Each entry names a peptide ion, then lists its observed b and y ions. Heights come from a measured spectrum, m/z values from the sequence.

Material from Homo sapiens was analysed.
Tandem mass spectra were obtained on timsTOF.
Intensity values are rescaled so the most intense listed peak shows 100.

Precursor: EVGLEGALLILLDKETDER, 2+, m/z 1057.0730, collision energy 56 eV
<peaks>
286.140/66 b3
304.162/100 y2
520.236/78 y4
649.279/13 y5
656.325/75 b7
769.409/62 b8
777.374/51 y6
892.401/57 y7
1005.485/85 y8
1108.661/10 b11
1118.569/33 y9
1231.653/91 y10
</peaks>

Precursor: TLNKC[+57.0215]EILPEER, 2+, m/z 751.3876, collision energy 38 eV
<peaks>
304.162/24 y2
329.182/100 b3
457.277/58 b4
530.257/67 y4
617.308/71 b5
643.341/66 y5
746.350/64 b6
756.425/49 y6
859.434/41 b7
885.468/79 y7
972.518/26 b8
1045.498/49 y8
1173.593/23 y9
1198.614/18 b10
1287.636/42 y10
</peaks>

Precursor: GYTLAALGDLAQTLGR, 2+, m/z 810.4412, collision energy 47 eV
<peaks>
322.140/45 b3
345.224/38 y3
435.224/44 b4
446.272/30 y4
506.261/33 b5
574.331/28 y5
577.298/25 b6
645.368/44 y6
758.452/25 y7
873.479/27 y8
930.500/100 y9
1043.584/43 y10
1114.621/60 y11
1185.659/12 y12
</peaks>

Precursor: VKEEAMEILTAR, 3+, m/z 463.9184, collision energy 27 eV
<peaks>
347.204/20 y3
460.288/100 y4
557.293/62 b5
573.372/42 y5
688.333/21 b6
702.414/61 y6
833.455/24 y7
904.492/49 y8
</peaks>

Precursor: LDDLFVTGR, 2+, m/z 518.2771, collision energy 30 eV
<peaks>
333.188/64 y3
344.145/89 b3
432.257/100 y4
579.325/85 y5
692.409/74 y6
807.436/80 y7
922.463/66 y8
</peaks>

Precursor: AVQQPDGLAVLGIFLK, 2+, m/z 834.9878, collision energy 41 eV
<peaks>
260.197/12 y2
299.171/100 b3
407.265/34 y3
427.230/67 b4
520.349/20 y4
524.283/11 b5
577.371/80 y5
639.310/8 b6
690.455/99 y6
696.331/12 b7
789.523/54 y7
809.415/40 b8
860.560/81 y8
880.452/17 b9
973.644/25 y9
979.521/17 b10
1030.666/42 y10
1092.605/31 b11
1145.693/25 y11
1149.626/7 b12
1242.746/96 y12
1262.710/16 b13
1370.804/2 y13
1498.863/2 y14
</peaks>

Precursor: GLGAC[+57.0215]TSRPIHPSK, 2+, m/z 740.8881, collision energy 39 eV
<peaks>
234.145/46 y2
331.198/100 y3
468.257/28 y4
678.393/66 y6
803.383/68 b8
1013.520/28 b10
1150.579/38 b11
1182.605/13 y10
1310.663/16 y12
</peaks>

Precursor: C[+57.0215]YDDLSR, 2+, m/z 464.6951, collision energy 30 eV
<peaks>
262.151/22 y2
375.235/57 y3
490.262/32 y4
554.155/16 b4
605.289/100 y5
768.352/48 y6
</peaks>

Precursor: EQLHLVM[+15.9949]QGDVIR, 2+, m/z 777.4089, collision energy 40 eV
<peaks>
258.108/63 b2
387.271/59 y3
559.320/56 y5
621.336/33 b5
687.378/36 y6
720.404/67 b6
834.414/100 y7
1046.566/76 y9
1183.625/44 y10
</peaks>